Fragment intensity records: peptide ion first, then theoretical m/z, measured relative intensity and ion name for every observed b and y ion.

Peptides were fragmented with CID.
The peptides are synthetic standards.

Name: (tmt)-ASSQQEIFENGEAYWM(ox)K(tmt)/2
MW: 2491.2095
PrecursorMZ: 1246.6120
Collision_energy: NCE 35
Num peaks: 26
376.276 133 y1
523.311 133 y2
603.330 133 b4
709.390 133 y3
731.389 333 b5
816.900 67 y11++
860.431 999 b6
872.454 200 y4
943.491 200 y5
945.451 200 y13++
973.515 866 b7
1009.480 67 y14++
1072.533 67 y6
1120.584 400 b8
1129.555 599 y7
1249.626 133 b9
1363.669 200 b10
1372.641 133 y9
1420.691 67 b11
1519.709 266 y10
1549.733 333 b12
1620.770 200 b13
1632.793 200 y11
1761.836 133 y12
1783.834 266 b14
1969.913 133 b15

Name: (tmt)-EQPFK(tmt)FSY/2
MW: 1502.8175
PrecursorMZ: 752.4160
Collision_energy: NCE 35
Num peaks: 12
359.213 190 b1
460.758 30 y5++
487.271 619 b2
544.829 490 b5++
584.324 30 b3
618.363 480 b6++
661.879 569 b7++
731.393 120 b4
773.440 110 y4
920.508 30 y5
1017.561 999 y6
1145.619 80 y7

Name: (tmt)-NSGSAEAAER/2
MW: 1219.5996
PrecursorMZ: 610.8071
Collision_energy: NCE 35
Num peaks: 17
175.119 180 y1
304.162 120 y2
344.213 300 b1
375.199 40 y3
431.245 230 b2
439.204 30 y9++
446.236 799 y4
488.267 150 b3
575.299 380 b4
646.336 420 b5
733.348 220 y7
775.378 999 b6
790.369 390 y8
846.415 380 b7
877.401 649 y9
917.453 470 b8
1046.495 849 b9

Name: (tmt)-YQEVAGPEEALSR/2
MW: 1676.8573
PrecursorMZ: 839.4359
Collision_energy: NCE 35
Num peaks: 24
262.151 20 y2
375.235 40 y3
393.234 320 b1
429.719 20 y8++
446.272 450 y4
521.292 370 b2
575.315 440 y5
650.335 959 b3
704.357 30 y6
749.403 929 b4
801.410 260 y7
820.440 999 b5
858.432 839 y8
877.462 589 b6
929.469 929 y9
974.514 20 b7
1028.537 749 y10
1103.557 390 b8
1157.580 340 y11
1232.600 390 b9
1285.638 370 y12
1303.637 210 b10
1416.721 110 b11
1503.753 140 b12

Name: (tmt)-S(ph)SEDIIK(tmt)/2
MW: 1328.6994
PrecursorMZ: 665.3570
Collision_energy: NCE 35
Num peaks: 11
376.276 440 y1
397.169 120 b1
489.360 320 y2
602.444 999 y3
613.243 100 b3
717.471 260 y4
728.270 470 b4
841.354 170 b5
846.513 90 y5
933.545 410 y6
954.438 230 b6

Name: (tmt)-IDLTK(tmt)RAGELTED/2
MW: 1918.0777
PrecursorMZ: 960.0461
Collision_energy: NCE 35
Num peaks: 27
343.254 70 b1
458.281 380 b2
571.365 70 b3
593.390 100 b6++
606.262 10 y5
624.343 50 y9++
628.908 80 b7++
657.419 170 b8++
663.283 20 y6
672.413 60 b4
674.867 30 y10++
721.940 619 b9++
731.409 929 y11++
734.320 10 y7
778.482 230 b10++
788.923 120 y12++
829.006 180 b11++
890.421 90 y8
893.527 999 b12++
1029.671 90 b5
1185.772 40 b6
1247.679 40 y9
1313.831 40 b8
1348.727 60 y10
1442.873 20 b9
1461.811 300 y11
1576.838 150 y12

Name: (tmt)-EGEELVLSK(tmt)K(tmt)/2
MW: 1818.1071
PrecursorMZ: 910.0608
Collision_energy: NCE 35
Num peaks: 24
359.213 170 b1
376.276 370 y1
416.234 110 b2
516.863 220 y5++
545.277 360 b3
573.405 170 y6++
637.926 130 y7++
674.319 729 b4
702.447 50 y8++
722.427 210 b9++
730.958 899 y9++
733.534 400 y2
787.404 759 b5
820.566 949 y3
886.472 999 b6
933.650 929 y4
999.556 599 b7
1032.718 470 y5
1086.588 180 b8
1145.802 430 y6
1274.845 340 y7
1403.887 50 y8
1443.846 130 b9
1460.909 320 y9

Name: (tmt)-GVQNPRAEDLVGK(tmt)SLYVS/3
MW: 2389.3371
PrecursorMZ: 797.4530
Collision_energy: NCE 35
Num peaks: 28
386.260 20 b2
441.261 30 b6++
514.319 40 b3
541.326 100 y8++
597.868 30 y9++
598.815 999 b9++
628.362 140 b4
655.382 30 y10++
704.891 60 b11++
719.903 250 y11++
725.414 20 b5
733.402 20 b12++
833.472 20 y13++
881.999 50 y14++
912.031 20 b13++
925.556 20 y6
939.020 20 y15++
955.547 10 b14++
982.577 60 y7
1003.049 30 y16++
1012.089 20 b15++
1052.584 20 y17++
1081.595 70 b8
1093.620 30 b16++
1194.729 230 y9
1196.622 50 b9
1309.706 20 b10
1438.799 10 y11

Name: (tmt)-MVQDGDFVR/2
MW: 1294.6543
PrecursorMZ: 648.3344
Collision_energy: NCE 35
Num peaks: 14
361.211 150 b1
421.256 889 y3
460.279 120 b2
536.283 10 y4
588.338 110 b3
593.304 979 y5
703.365 999 b4
708.331 40 y6
760.386 20 b5
836.390 60 y7
875.413 859 b6
935.458 150 y8
1022.481 140 b7
1121.550 150 b8

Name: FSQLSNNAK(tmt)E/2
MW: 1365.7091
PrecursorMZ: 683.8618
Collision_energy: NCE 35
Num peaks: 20
235.108 31 b2
363.166 163 b3
402.724 20 y5++
446.240 20 y6++
476.250 275 b4
502.782 61 y7++
505.318 520 y2
563.282 153 b5
566.812 275 y8++
576.355 387 y3
610.335 999 b9++
677.325 31 b6
690.398 224 y4
791.368 102 b7
804.441 418 y5
862.405 133 b8
891.473 887 y6
1004.557 336 y7
1132.616 20 y8
1219.648 10 y9

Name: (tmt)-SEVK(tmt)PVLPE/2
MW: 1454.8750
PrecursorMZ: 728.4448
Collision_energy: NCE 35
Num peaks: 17
245.113 40 y2
317.202 10 b1
358.197 20 y3
446.245 40 b2
451.789 90 b4++
500.316 20 b5++
545.313 20 b3
549.850 460 b6++
554.318 20 y5
606.392 999 b7++
654.918 30 b8++
902.571 90 b4
911.576 30 y6
1010.645 30 y7
1098.692 40 b6
1139.687 10 y8
1211.776 90 b7

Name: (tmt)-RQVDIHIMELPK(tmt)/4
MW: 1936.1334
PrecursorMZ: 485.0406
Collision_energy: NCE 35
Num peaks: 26
237.168 240 y2++
293.710 30 y3++
326.861 20 b6+++
364.716 160 b4++
376.276 90 y1
408.236 100 b8+++
421.258 20 b5++
423.751 10 y5++
442.255 70 y9+++
451.250 999 b9+++
473.328 639 y2
475.278 50 y10+++
488.945 50 b10+++
489.788 150 b6++
521.296 20 b11+++
546.330 240 b7++
548.823 20 y7++
586.413 40 y3
605.365 10 y8++
611.850 70 b8++
613.398 20 b3
676.371 509 b9++
715.455 40 y4
728.425 10 b4
732.913 310 b10++
841.509 10 b5